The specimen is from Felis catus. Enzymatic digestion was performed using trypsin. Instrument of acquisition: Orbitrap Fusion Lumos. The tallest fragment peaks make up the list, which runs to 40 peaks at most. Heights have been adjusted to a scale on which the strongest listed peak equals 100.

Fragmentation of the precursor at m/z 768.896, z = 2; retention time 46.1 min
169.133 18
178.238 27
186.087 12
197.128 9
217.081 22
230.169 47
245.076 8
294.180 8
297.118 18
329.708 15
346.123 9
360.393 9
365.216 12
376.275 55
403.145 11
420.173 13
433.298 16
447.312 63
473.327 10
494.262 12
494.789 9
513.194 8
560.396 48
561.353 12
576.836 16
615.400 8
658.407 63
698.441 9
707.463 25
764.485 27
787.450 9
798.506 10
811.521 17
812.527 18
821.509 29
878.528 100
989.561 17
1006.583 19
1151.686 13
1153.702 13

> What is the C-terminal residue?
Lysine, K.

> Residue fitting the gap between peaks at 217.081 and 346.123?
Gap of 129.042 observed, consistent with residue mass 129.043 for glutamate (E).

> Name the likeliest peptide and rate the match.
TDEGQQGGGFLAK(+229.16) (0.99)

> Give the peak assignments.
186.087 (int GQ), 217.081 (b2+), 230.169 (tag ion), 245.076 (int DE), 346.123 (b3+), 376.275 (y1+), 403.145 (b4+), 447.312 (y2+), 513.194 (b5-H2O+), 560.396 (y3+), 707.463 (y4+), 764.485 (y5+), 821.509 (y6+), 878.528 (y7+), 989.561 (y8-NH3+), 1006.583 (y8+)

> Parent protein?
Cubilin (CUBN, A0ABI7YTC7), residues 1258 to 1270.

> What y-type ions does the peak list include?
y1, y2, y3, y4, y5, y6, y7 and y8.

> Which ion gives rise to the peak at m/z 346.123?
The ion b3+ gives the peak at m/z 346.123; it corresponds to the first 3 residues (TDE), charge 1+.